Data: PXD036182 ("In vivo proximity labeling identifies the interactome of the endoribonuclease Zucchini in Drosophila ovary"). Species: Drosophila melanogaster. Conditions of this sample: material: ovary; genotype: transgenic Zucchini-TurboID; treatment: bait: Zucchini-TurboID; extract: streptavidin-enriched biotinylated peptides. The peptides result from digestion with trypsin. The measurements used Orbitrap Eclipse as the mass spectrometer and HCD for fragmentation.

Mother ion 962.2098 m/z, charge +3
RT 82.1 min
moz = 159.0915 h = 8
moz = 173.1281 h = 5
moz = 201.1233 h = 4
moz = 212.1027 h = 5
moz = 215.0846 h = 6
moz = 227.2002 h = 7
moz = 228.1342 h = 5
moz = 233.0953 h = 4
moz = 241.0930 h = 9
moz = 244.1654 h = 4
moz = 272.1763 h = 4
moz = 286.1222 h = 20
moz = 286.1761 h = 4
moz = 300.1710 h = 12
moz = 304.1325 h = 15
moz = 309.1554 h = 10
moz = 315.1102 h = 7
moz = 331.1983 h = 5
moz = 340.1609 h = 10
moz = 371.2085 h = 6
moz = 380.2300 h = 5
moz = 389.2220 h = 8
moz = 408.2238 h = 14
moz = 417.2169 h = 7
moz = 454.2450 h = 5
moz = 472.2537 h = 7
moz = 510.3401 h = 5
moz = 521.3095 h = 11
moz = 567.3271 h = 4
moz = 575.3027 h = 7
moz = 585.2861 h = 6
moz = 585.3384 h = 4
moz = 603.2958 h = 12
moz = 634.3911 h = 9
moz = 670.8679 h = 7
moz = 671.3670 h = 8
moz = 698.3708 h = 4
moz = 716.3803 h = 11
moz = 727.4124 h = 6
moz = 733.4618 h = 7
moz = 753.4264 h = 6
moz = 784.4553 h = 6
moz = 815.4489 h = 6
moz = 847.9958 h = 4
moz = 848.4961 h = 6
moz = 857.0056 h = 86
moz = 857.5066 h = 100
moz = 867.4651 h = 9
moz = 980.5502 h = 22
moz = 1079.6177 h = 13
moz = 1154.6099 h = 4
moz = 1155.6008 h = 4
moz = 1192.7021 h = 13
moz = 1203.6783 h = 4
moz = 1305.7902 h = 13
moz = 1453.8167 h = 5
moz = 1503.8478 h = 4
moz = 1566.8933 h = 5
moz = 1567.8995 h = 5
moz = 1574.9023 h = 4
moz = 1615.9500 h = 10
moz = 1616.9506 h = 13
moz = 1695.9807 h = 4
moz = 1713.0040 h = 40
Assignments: y4 (510.3401) | y6 +NE (753.4264) | y7 +N (867.4651) | y8 +L (980.5502) | y9 +V (1079.6177) | y10 +L (1192.7021) | y11 +L (1305.7902) | y14 +PNV (1615.9500) | y15 +P (1713.0040) | y15++ (857.0056) | b2 +MT (233.0953) | b3 +A (304.1325) | b4 +L (417.2169) | b5 +W (603.2958) | b6 +L (716.3803) | b7 +V (815.4489) | y15-NH3 (1695.9807) | y15-H2O++ (847.9958) | y15-NH3++ (848.4961) | b2-H2O (215.0846) | b3-H2O (286.1222) | b5-H2O (585.2861) | b6-H2O (698.3708) | b11-H2O (1154.6099) | a4 (389.2220) | a5 (575.3027) | int(PN) (212.1027) | int(LN) (228.1342) | int(LW-CO) (272.1763) | int(TAL) (286.1761) | int(LW) (300.1710) | int(PPN) (309.1554) | int(ALW) (371.2085) | int(VPPN) (408.2238) | int(TALW) (472.2537) | int(PPNVL) (521.3095) | int(PPNVLL) (634.3911) | imm W (159.0915) | y15++ isotope (857.5066) | y14 isotope (1616.9506)
Proposed peptide: MTALWLVNGSVPPNVLLVLNNEHLIK, firm
PTMs: none
Cleavages seen: 15 of 25
Source protein: Protein krasavietz (kra, Q9VNE2)
Residues the ladder does not order: M1-T2, N8-V11, P13-V15, N21-E22, H23-K26